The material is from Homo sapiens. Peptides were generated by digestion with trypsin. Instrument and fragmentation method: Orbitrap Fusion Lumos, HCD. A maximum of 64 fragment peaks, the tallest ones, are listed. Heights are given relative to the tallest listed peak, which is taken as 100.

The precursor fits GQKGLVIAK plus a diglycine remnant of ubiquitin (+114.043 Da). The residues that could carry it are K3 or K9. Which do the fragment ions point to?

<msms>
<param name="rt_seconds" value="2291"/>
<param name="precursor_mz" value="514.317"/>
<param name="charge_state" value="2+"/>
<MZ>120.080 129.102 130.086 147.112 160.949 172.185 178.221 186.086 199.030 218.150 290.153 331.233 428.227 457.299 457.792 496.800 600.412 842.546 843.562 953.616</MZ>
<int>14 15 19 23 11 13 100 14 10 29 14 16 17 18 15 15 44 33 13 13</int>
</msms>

Site assignment: K3 (GQK[GG]GLVIAK). What is seen for y1 at 147.112, y2 at 218.150 and y6 at 600.412 fits K3 and does not fit K9.

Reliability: 99%
Peaks accounted for: 129.10 (y1-H2O), 130.09 (y1-NH3), 147.11 (y1), 186.09 (b2), 218.15 (y2), 331.23 (y3), 428.23 (b3), 600.41 (y6), 842.55 (y7)